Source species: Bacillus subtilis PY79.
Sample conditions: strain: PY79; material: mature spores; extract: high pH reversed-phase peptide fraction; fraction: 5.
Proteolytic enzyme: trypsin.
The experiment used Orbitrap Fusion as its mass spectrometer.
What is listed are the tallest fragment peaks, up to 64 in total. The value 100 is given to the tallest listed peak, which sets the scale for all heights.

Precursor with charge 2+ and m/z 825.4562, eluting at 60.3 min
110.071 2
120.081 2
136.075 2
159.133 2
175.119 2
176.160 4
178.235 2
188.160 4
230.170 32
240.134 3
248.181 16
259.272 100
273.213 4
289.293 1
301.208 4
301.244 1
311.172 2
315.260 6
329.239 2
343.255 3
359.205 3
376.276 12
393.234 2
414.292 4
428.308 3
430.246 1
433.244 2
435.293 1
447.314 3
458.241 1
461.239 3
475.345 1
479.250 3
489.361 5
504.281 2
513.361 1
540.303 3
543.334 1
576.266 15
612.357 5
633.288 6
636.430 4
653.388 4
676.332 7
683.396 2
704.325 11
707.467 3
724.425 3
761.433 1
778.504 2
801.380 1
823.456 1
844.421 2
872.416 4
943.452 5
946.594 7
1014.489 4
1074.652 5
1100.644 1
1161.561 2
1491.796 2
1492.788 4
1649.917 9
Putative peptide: (+229.16)-AC(+57.02)DGAPAAAFLK(+229.16)
Confidence: 0.99
Modified residues: a TMT 6/10/11-plex tag on the N-terminus, carbamidomethylation on C2 and a TMT 6/10/11-plex tag on K12
Formula: C68[13C]8H122N16[15N]2O20S
Calculated monoisotopic mass: 1648.9013 Da
Precursor error: -2.1 ppm
Explained intensity: 44%
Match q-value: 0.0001
Protein: Dihydrolipoyllysine-residue acetyltransferase component of acetoin cleaving system (acoC, O31550)
Precursor neutral mass: 1648.898 Da
Order taken from the database: none
Peak labels:
  230.170 tag ion
  576.266 b3
  376.276 y1
  704.325 b5
  1649.917 prec
  946.594 y7
  676.332 a5
  633.288 b4
  1074.652 y9
  943.452 b8
  489.361 y2
  301.208 b1
  1014.489 b9
  273.213 a1
  872.416 b7
  636.430 y3
  707.467 y4
  240.134 internal-APA
  461.239 b2
  120.081 immonium F
  778.504 y5
  311.172 internal-APAA
  1161.561 b10
  433.244 a2
  844.421 a7
  458.241 internal-PAAAF
  801.380 b6